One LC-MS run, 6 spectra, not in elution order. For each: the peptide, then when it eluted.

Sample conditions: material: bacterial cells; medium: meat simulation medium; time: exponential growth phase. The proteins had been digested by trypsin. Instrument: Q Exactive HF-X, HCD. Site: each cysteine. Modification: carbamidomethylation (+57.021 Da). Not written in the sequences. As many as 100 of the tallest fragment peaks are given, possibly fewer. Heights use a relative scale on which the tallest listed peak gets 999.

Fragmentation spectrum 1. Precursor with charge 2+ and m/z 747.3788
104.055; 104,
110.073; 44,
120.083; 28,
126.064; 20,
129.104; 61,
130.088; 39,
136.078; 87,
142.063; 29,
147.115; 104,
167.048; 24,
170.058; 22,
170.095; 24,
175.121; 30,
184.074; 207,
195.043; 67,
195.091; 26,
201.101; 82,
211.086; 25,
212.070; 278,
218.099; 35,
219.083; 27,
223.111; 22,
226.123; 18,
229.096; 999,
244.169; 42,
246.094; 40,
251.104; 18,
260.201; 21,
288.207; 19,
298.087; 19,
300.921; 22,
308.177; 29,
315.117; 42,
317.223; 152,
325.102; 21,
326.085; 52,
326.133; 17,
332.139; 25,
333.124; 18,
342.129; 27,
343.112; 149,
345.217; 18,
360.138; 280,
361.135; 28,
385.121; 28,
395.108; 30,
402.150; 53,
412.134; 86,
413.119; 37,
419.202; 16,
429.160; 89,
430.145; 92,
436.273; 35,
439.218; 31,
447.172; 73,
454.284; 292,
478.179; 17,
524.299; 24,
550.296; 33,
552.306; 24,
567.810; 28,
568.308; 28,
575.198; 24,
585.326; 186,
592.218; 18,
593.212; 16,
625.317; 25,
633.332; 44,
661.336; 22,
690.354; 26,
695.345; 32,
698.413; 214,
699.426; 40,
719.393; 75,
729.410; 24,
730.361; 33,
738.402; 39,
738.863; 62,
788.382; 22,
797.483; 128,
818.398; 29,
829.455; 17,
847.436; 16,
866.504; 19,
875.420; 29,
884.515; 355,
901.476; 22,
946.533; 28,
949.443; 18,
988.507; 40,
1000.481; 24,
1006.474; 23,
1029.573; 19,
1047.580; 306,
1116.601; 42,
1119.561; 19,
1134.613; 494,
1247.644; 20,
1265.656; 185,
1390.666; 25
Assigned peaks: y1 +K 147.115, y2 +L 260.201, y3 +G 317.223, y4 +H 454.284, y5 +M 585.326, y6 +L 698.413, y7 +V 797.483, y8 +S 884.515, y9 +Y 1047.580, y9^2+ 524.299, y10 +S 1134.613, y10^2+ 567.810, y11 +M 1265.656, y11^2+ 633.332, y12^2+ +N 690.354, b2 +NN 229.096, b3 +M 360.138, b4 +S 447.172, y1-H2O 129.104, y1-NH3 130.088, y4-H2O 436.273, y8-H2O 866.504, y9-H2O 1029.573, y10-H2O 1116.601, y11-H2O 1247.644, b2-H2O 211.086, b2-NH3 212.070, b3-H2O 342.129, b3-NH3 343.112, b4-H2O 429.160, b4-NH3 430.145, b5-NH3 593.212, a2 201.101, a3 332.139, precursor-NH3^2+ 738.863, internal-HG 195.091, internal-NM-CO 218.099, internal-MS 219.083, internal-SY-CO 223.111, internal-NM 246.094, internal-SY 251.104, internal-HGL 308.177, internal-NMS-H2O 315.117, internal-MHG 326.133, internal-NMS 333.124, internal-LMHG 439.218, immonium M 104.055, immonium H 110.073, immonium Y 136.078, y10^2+ 13C 568.308
Sequence: NNMSYSVLMHGLK (99%)
RT: 49.4 min

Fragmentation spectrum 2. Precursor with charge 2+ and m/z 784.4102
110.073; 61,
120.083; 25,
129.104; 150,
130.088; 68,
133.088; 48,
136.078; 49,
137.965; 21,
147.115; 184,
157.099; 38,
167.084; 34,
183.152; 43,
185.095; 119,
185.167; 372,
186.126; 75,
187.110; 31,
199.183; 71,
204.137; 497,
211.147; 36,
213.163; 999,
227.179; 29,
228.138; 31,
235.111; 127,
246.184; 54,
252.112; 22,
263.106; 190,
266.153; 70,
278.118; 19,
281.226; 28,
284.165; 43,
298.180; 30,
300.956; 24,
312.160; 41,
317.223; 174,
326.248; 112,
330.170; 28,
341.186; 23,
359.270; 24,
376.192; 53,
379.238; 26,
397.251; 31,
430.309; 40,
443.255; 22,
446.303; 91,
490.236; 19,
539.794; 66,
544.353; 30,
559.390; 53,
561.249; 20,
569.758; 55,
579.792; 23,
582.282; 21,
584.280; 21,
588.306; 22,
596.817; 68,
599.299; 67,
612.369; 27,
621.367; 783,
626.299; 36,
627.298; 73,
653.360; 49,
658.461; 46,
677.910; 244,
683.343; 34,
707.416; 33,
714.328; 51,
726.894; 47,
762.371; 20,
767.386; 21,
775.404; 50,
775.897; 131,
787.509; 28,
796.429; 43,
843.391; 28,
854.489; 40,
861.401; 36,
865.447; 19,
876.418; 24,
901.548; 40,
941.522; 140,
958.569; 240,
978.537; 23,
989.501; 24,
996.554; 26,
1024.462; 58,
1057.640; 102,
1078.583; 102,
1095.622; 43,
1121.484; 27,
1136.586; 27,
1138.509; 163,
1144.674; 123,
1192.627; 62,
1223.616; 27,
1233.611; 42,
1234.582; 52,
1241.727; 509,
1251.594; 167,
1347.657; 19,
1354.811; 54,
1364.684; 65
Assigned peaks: y1 +K 147.115, y2 +G 204.137, y3 +I 317.223, y4 +L 430.309, y5 +N 544.353, y6 +Y 707.416, y7 +F 854.489, y8 +S 941.522, y9 +H 1078.583, y9^2+ 539.794, y10 +N 1192.627, y10^2+ 596.817, y11^2+ +L 653.360, y12^2+ +F 726.894, b2 +DF 263.106, b3 +L 376.192, b4 +N 490.236, b5 +H 627.298, b6 +S 714.328, b7 +F 861.401, b8 +Y 1024.462, b9 +N 1138.509, b9^2+ 569.758, b10 +L 1251.594, b10^2+ 626.299, b11 +I 1364.684, y1-H2O 129.104, y1-NH3 130.088, y2-H2O 186.126, y2-NH3 187.110, y10-NH3^2+ 588.306, b7-H2O 843.391, b9-NH3 1121.484, b9-NH3^2+ 561.249, b11-NH3 1347.657, a2 235.111, a5 599.299, precursor-H2O^2+ 775.404, precursor-NH3^2+ 775.897, immonium H 110.073, immonium F 120.083, immonium Y 136.078
Sequence: DFLNHSFYNLIGK (99%)
RT: 61.7 min

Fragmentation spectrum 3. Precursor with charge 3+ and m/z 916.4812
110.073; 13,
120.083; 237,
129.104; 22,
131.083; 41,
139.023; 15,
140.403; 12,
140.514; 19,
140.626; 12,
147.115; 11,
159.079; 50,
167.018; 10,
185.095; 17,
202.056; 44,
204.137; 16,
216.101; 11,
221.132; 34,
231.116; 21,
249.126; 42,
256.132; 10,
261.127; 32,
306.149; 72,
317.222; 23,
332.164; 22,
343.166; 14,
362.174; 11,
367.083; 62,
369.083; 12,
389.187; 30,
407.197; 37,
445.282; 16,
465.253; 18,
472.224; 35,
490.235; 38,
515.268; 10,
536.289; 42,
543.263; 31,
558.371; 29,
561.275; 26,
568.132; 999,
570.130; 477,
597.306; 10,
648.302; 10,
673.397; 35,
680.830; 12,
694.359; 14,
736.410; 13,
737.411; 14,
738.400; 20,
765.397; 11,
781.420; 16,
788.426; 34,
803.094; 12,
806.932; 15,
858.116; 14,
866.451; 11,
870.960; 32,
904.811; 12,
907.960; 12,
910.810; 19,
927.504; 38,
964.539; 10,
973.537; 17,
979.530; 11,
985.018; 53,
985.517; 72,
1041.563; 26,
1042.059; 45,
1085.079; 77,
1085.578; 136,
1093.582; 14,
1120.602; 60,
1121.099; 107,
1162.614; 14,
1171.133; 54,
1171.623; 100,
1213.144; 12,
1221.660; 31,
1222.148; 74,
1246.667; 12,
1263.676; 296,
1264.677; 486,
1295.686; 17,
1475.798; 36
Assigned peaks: y1 +K 147.115, y2 +G 204.137, y3 +L 317.222, y4 +Q 445.282, y5 +I 558.371, y6 +D 673.397, y7 +N(deam) 788.426, y9 +GK 973.537, y13 1475.798, y13^2+ 738.400, y14^2+ +H 806.932, y16^2+ +GA 870.960, y17^2+ +L 927.504, y18^2+ +D 985.018, y19^2+ +I 1041.563, y20^2+ +S 1085.079, y21^2+ +A 1120.602, b2 +SA 159.079, b3 +F 306.149, b4 +T 407.197, y1-H2O 129.104, y22-NH3^2+ 1162.614, y23-NH3^2+ 1213.144, b4-H2O 389.187, b5-H2O 490.235, b6-H2O 561.275, b7-H2O 648.302, a2 131.083, precursor-NH3^3+ 910.810, immonium H 110.073, immonium F 120.083, y18^2+ 13C 985.517, y19^2+ 13C 1042.059, y20^2+ 13C 1085.578, y21^2+ 13C 1121.099
Sequence: SAFTTASIDLGAHPEYLGKN(deam)DIQLGK (99%)
RT: 51.3 min

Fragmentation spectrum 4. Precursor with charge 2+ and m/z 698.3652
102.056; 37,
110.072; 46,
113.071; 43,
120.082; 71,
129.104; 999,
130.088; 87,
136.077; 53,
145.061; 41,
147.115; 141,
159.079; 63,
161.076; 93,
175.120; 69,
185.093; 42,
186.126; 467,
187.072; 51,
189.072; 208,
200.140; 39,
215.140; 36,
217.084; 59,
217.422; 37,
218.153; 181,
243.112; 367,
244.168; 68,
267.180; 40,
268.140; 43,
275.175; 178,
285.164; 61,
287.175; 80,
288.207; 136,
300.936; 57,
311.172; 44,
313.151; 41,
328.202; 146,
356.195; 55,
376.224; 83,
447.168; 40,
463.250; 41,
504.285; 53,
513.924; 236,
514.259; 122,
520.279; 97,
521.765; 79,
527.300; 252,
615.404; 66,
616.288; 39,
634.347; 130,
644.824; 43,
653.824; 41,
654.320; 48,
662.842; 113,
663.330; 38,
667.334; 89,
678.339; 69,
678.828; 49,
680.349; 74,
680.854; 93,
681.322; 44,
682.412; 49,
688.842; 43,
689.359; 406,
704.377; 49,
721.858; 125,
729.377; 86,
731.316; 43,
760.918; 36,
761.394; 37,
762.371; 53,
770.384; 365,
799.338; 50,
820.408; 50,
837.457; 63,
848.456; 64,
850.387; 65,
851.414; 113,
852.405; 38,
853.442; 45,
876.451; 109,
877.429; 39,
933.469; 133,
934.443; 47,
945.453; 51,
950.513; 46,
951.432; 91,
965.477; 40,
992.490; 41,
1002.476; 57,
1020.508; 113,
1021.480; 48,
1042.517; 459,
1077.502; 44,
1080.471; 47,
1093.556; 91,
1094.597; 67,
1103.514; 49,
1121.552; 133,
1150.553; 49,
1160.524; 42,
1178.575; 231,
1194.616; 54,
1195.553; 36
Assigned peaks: y2 +KA 218.153, y3 +G 275.175, y4 +T 376.224, y6 +GS 520.279, b4 527.300, b5 +W(ox) 729.377, b6 +F 876.451, b7 +G 933.469, b8 +S 1020.508, b9 +T 1121.552, b10 +G 1178.575, y2-H2O 200.140, y8-H2O 851.414, y8-NH3 852.405, b2-NH3 268.140, a6 848.456, a9 1093.556, precursor-H2O^2+ 689.359, internal-TGK 287.175, immonium E 102.056, immonium F 120.082
Sequence: QRIEW(ox)FGSTGKA (90%)
RT: 38.0 min

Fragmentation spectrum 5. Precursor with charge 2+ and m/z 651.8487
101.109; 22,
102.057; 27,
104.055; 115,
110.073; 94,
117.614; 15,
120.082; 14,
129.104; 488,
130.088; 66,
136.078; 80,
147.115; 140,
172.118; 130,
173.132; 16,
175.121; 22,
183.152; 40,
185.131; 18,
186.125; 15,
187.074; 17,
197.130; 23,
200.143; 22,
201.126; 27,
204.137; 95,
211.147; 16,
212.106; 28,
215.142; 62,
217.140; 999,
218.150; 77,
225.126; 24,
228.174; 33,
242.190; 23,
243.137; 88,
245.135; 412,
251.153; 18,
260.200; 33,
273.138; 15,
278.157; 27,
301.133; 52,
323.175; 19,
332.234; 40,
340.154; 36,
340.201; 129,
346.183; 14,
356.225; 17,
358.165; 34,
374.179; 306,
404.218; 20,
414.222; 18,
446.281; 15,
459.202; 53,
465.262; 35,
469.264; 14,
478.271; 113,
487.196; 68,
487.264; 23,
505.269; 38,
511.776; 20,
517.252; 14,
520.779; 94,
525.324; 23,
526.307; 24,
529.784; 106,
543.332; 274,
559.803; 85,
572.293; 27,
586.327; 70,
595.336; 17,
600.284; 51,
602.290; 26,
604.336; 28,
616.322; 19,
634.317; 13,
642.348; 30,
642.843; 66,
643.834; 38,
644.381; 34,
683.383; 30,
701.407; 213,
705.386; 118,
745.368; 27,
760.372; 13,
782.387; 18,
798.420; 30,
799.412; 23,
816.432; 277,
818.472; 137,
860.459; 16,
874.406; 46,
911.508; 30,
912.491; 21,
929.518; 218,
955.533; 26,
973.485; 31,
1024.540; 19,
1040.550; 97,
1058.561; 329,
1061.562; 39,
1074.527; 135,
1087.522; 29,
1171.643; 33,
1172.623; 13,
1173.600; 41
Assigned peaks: y1 +K 147.115, y2 +G 204.137, y3 +K 332.234, y4 +N 446.281, y5 +P 543.332, y6 +T 644.381, y7 +G 701.407, y8 +D 816.432, y9 +L 929.518, y9^2+ 465.262, y10 +E 1058.561, y10^2+ 529.784, y11 +I 1171.643, y11^2+ 586.327, b2 +MI 245.135, b3 +E 374.179, b4 +L 487.264, b5 +D 602.290, b7 +GT 760.372, y1-H2O 129.104, y1-NH3 130.088, y2-H2O 186.125, y5-NH3 526.307, y8-H2O 798.420, y8-NH3 799.412, y9-H2O 911.508, y9-NH3 912.491, y10-H2O 1040.550, y10-H2O^2+ 520.779, a2 217.140, a3 346.183, precursor-H2O^2+ 642.843, internal-PN 212.106, internal-IE-CO 215.142, internal-IE-H2O 225.126, internal-IE 243.137, internal-ELD-H2O 340.154, internal-PNK 340.201, internal-IEL 356.225, internal-ELD 358.165, immonium K 101.109, immonium E 102.057, immonium M 104.055
Sequence: MIELDGTPNKGK (99%)
RT: 35.9 min

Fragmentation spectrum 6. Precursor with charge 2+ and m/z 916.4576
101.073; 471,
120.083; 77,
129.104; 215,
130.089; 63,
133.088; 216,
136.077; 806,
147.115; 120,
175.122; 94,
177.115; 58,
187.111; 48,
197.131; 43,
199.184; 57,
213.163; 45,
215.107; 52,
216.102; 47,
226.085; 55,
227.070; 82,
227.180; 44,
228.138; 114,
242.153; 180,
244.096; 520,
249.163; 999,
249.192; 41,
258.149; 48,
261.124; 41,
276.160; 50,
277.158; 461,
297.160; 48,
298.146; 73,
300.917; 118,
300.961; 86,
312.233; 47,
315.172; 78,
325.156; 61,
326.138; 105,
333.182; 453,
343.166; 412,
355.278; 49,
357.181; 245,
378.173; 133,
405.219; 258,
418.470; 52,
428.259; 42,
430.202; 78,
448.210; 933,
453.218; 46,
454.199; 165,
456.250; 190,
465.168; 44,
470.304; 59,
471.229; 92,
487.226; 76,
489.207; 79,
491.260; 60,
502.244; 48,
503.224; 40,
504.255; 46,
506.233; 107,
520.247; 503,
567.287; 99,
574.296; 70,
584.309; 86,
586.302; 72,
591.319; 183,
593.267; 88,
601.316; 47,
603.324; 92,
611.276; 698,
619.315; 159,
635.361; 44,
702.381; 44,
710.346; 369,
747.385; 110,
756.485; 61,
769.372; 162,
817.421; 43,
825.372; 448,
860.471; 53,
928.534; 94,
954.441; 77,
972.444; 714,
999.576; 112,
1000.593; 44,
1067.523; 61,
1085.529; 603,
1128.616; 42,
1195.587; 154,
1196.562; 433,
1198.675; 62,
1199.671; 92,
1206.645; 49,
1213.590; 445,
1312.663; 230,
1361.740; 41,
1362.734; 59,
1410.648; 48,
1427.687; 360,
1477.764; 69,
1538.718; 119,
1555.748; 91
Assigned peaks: y1 +K 147.115, y2 +E 276.160, y3 +G 333.182, y4 +N(deam) 448.210, y5 +Y 611.276, y6 +V 710.346, y7 +D 825.372, y8 +F 972.444, y9 +L 1085.529, y10 +Q 1213.590, y11 +V 1312.663, y12 +D 1427.687, y13 +Q 1555.748, b2 +YL 277.158, b3 +Q 405.219, b4 +D 520.247, b5 +V 619.315, b7 +QL 860.471, y1-H2O 129.104, y1-NH3 130.089, y2-H2O 258.149, y3-H2O 315.172, y4-H2O 430.202, y5-H2O 593.267, y8-H2O 954.441, y9-H2O 1067.523, y10-H2O 1195.587, y10-NH3 1196.562, y13-H2O^2+ 769.372, b4-NH3 503.224, a2 249.163, a5 591.319, internal-DV-CO 187.111, internal-DV 215.107, internal-QD-CO 216.102, internal-VQ 228.138, internal-LQ 242.153, internal-QD 244.096, internal-QDV 343.166, internal-LQD 357.181, internal-DVY 378.173, internal-LQDV 456.250, internal-YN(deam)GE 465.168, internal-QDVQ 471.229, internal-QLFD 504.255, immonium Q 101.073, immonium F 120.083, immonium Y 136.077
Sequence: YLQDVQLFDVYN(deam)GEK (99%)
RT: 55.9 min